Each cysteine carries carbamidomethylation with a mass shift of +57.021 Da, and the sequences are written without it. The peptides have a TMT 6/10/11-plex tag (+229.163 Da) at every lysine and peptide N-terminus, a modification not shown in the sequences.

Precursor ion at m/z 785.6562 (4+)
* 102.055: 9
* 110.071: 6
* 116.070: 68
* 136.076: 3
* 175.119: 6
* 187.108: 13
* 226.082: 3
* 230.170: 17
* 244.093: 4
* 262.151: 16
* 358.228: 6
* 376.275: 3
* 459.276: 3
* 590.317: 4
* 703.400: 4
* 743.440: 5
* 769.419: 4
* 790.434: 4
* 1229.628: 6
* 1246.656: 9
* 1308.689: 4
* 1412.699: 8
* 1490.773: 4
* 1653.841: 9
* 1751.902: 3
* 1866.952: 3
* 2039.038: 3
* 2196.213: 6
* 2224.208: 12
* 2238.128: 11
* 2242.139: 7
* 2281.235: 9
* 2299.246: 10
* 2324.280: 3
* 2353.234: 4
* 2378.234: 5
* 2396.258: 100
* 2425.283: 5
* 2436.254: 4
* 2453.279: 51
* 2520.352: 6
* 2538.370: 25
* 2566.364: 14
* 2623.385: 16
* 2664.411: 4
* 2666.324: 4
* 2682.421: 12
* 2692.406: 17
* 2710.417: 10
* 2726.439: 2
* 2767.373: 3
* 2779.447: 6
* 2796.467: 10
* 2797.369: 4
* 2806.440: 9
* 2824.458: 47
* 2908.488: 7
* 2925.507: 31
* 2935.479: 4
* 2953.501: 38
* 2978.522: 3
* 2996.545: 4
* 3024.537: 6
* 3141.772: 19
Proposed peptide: QTMLSHYRPFYVNKGN(+0.98)GIGSNEAP
Reliability: medium, 80%
Competing matches: QTMLSHYRPFYVNKGNGIGSN(+0.98)EAP (very low, 10%)
Too few site-determining ions to place the modification firmly.
Protein's organism: Homo sapiens
Labelled peaks for the leading candidate: {"102.055": "Imm-E", "110.071": "Imm-H", "116.070": "y1", "136.076": "Imm-Y", "187.108": "y2", "226.082": "internal-NE-18", "230.170": "tag ion", "244.093": "internal-NE", "358.228": "b1", "459.276": "b2", "590.317": "b3", "703.400": "b4", "790.434": "b5", "1229.628": "b8-17", "1246.656": "b8", "1490.773": "b10", "1653.841": "b11", "1866.952": "b13", "2196.213": "a14", "2224.208": "b14", "2281.235": "b15", "2378.234": "b16-18", "2396.258": "b16", "2425.283": "a17", "2436.254": "b17-17", "2453.279": "b17", "2538.370": "a18", "2566.364": "b18", "2623.385": "b19", "2682.421": "a20", "2692.406": "b20-18", "2710.417": "b20", "2796.467": "a21", "2806.440": "b21-18", "2824.458": "b21", "2925.507": "a22", "2935.479": "b22-18", "2953.501": "b22", "2996.545": "a23", "3024.537": "b23"}

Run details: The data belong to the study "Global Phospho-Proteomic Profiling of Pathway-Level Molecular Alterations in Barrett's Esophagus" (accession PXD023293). The specimen is from Homo sapiens. The sample: material: esophageal biopsy; multiplexed: Barrett's esophagus, paired adjacent normal and non-Barrett's control biopsies. The proteins were cleaved with trypsin. Run on Q Exactive HF-X. Fragments with a clear isotope pattern were recalculated as singly charged ions.